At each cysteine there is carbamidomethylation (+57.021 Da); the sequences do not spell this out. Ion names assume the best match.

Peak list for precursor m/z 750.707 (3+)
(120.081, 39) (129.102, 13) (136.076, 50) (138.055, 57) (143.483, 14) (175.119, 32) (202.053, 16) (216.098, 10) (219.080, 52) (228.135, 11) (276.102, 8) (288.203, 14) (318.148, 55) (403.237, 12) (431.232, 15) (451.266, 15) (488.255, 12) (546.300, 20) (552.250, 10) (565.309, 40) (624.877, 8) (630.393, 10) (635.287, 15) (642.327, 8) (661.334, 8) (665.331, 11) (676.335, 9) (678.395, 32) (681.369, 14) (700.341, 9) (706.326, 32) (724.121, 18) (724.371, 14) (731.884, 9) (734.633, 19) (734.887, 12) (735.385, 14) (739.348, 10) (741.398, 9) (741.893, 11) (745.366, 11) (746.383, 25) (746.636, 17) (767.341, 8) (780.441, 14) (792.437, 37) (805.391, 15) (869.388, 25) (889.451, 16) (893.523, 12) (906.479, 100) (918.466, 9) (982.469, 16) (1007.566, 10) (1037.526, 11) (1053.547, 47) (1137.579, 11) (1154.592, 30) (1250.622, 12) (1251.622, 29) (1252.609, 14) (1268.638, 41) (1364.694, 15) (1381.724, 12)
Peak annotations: 175.119 [y1], 288.203 [y2], 451.266 [y3], 565.309 [y4], 678.395 [y5], 792.437 [y6], 906.479 [y7], 1053.547 [y8], 1154.592 [y9], 1268.638 [y10], 1381.724 [y11], 219.080 [b2], 318.148 [b3], 431.232 [b4], 488.255 [b5], 635.287 [b6], 706.326 [b7], 869.388 [b8], 982.469 [b9], 889.451 [y7-17], 1250.622 [y10-18], 1251.622 [y10-17], 1364.694 [y11-17], 642.327 [b7-64], 805.391 [b8-64], 403.237 [a4], 216.098 [internal NT], 228.135 [internal LN], 276.102 [internal GM[Oxidation]A], 120.081 [immonium F], 136.076 [immonium Y]
Candidates: {"AM[Oxidation]VIGM[Oxidation]AYLNTFNNLNYLR": "99%"}
Modifications: oxidation on M2 and oxidation on M6 | Chemical formula: C100H156N26O29S2 | Backbone bonds with an ion: 17 of 18 | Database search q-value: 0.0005 | Organism: Caenorhabditis elegans | Residues whose order the peaks leave open: A1-M2

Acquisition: The sample was taken from Caenorhabditis elegans. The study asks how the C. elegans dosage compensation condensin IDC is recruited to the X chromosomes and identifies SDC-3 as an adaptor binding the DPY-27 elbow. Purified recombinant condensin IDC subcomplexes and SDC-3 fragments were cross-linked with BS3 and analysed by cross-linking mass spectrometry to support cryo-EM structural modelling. Recorded for this sample: treatment: BS3 cross-linking; dose: 0.5 mM BS3; extract: in-gel trypsin digest of cross-linked bands. Enzyme: trypsin. MS/MS acquired on Orbitrap Ascend.